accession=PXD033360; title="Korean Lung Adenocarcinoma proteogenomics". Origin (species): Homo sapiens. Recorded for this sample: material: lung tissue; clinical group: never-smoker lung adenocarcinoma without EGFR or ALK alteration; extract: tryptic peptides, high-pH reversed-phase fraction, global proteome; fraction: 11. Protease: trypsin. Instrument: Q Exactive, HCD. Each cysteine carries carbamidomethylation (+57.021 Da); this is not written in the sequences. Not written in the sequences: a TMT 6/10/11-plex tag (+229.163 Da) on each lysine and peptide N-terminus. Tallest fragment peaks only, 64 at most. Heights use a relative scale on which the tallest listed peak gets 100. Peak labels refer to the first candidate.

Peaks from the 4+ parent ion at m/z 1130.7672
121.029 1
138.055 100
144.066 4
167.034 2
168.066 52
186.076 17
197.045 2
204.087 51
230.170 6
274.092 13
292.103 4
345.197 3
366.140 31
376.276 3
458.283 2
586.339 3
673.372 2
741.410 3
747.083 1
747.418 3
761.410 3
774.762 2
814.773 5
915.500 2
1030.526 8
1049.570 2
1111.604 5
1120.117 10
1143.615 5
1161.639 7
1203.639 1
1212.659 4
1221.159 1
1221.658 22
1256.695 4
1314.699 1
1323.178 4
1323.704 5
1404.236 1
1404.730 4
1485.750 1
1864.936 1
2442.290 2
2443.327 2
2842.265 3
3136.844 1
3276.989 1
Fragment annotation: 376.28 is y1 +K | 345.20 is b1 +D | 458.28 is b2 +L | 586.34 is b3 +Q | 673.37 is b4 +S | 915.50 is b6 +LE | 1030.53 is b7 +D | 1143.62 is b8 +I | 1256.70 is b9 +L | 761.41 is b11^2 +HQ | 138.06 is oxonium HexNAc fragment | 144.07 is oxonium HexNAc fragment | 168.07 is oxonium HexNAc-2H2O | 186.08 is oxonium HexNAc-H2O | 204.09 is oxonium HexNAc | 274.09 is oxonium NeuAc-H2O | 292.10 is oxonium NeuAc | 366.14 is oxonium HexHexNAc | 747.08 is Y0^3 | 814.77 is Y1^3 | 1120.12 is Y0^2 | 1221.66 is Y1^2 | 1404.24 is Y3^2 | 230.17 is intact tag | 747.42 is Y0^3 13C | 1404.73 is Y3^2 13C
Match: DLQSLEDILHQVEN(+2278.81)K as its M+2 isotope
Est. probability: 90%
Formula: C179[13C]8H307N29[15N]2O95; Explained intensity: 87%; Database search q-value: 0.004; Protein match: Fibrinogen gamma chain (FGG, P02679); Residues whose order the peaks leave open: L5-E6, H10-Q11, V12-N14